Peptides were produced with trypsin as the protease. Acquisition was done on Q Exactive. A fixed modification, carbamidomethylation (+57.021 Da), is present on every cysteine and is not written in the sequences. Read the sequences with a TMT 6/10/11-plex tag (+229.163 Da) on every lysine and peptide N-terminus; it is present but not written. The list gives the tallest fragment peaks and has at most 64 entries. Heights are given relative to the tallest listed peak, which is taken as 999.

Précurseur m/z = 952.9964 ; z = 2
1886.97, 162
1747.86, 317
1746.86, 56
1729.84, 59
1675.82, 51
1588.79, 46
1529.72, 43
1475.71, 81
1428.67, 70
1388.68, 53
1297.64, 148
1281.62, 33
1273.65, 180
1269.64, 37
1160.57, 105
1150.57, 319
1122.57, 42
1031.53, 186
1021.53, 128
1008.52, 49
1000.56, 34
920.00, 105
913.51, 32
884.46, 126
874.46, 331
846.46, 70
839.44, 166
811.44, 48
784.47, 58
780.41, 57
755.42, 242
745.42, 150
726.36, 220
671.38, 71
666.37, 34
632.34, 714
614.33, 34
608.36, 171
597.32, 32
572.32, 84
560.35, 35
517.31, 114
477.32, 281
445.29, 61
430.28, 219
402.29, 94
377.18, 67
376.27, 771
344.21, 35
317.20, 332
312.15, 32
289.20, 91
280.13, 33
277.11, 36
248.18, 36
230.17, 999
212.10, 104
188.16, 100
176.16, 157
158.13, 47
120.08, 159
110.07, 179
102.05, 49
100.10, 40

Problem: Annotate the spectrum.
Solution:
376.27,y1
477.32,y2
608.36,y3
755.42,y4
884.46,y5
1031.53,y6
1160.57,y7
1273.65,y8
1388.68,y9
1475.71,y10
1588.79,y11
317.20,b1
430.28,b2
517.31,b3
632.34,b4
745.42,b5
874.46,b6
1021.53,b7
1150.57,b8
1297.64,b9
1428.67,b10
1529.72,b11
614.33,b4-H2O
289.20,a1
402.29,a2
846.46,a6
1122.57,a8
1269.64,a9
277.11,internal-EF
102.05,imm(E)
120.08,imm(F)
230.17,whole tag

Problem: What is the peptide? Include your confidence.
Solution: SLSDLEFEFMTK
Confidence: high